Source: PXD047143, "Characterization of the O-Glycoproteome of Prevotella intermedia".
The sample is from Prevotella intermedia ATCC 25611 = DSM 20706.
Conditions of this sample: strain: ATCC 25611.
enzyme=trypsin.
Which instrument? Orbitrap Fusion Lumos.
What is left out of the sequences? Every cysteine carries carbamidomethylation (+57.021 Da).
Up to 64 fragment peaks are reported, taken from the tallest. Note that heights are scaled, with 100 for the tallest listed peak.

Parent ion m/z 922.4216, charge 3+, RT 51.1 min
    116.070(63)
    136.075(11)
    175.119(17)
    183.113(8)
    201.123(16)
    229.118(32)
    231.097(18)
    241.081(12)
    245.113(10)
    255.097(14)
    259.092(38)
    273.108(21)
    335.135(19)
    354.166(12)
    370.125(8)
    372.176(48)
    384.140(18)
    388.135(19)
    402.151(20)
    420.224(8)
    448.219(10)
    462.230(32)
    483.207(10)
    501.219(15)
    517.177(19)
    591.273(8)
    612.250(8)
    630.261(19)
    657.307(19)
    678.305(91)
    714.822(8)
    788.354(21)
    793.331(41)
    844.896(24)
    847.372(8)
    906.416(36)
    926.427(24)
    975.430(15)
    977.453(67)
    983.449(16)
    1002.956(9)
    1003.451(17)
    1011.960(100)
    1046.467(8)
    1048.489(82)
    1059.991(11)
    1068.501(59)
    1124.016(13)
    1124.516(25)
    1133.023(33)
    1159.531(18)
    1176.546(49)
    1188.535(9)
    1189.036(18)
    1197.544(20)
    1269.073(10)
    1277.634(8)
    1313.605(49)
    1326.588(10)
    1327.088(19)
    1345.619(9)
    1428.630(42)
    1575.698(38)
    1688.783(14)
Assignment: LDE(me)EELGNYLFDHQAALDSEGTER, probability 90%
Elemental formula: C118H177N31O46 | Intensity explained: 92% | Neutral mass: 2764.243 Da
Peak assignments: 136.08: imm. Y; 175.12: y1; 201.12: a2; 229.12: b2; 231.10: internal TE; 241.08: internal DE(me)-H2O; 245.11: internal E(me)E-CO; 255.10: internal E(me)E-H2O; 259.09: internal DE(me); 273.11: internal E(me)E; 335.14: internal GNY; 354.17: b3-H2O; 370.13: internal DE(me)E-H2O; 372.18: b3; 384.14: internal E(me)EE-H2O; 388.14: internal DE(me)E; 402.15: internal E(me)EE; 448.22: internal LGNY; 462.23: y4; 483.21: b4-H2O; 501.22: b4; 517.18: internal DE(me)EE; 591.27: y5; 612.25: b5-H2O; 630.26: b5; 657.31: y12 2+; 678.31: y6; 714.82: y13 2+; 788.35: y14 2+; 793.33: y7; 844.90: y15 2+; 906.42: y8; 926.43: y16 2+; 977.45: y9; 983.45: y17 2+; 1002.96: y18-H2O 2+; 1003.45: y18-NH3 2+; 1011.96: y18 2+; 1048.49: y10; 1059.99: y19-NH3 2+; 1068.50: y19 2+; 1124.02: y20-H2O 2+; 1124.52: y20-NH3 2+; 1133.02: y20 2+; 1159.53: y11-NH3; 1176.55: y11; 1188.54: y21-H2O 2+; 1189.04: y21-NH3 2+; 1197.54: y21 2+; 1269.07: y22 2+; 1313.61: y12; 1326.59: y23 2+; 1327.09: y23 2+ isotope; 1428.63: y13; 1575.70: y14; 1688.78: y15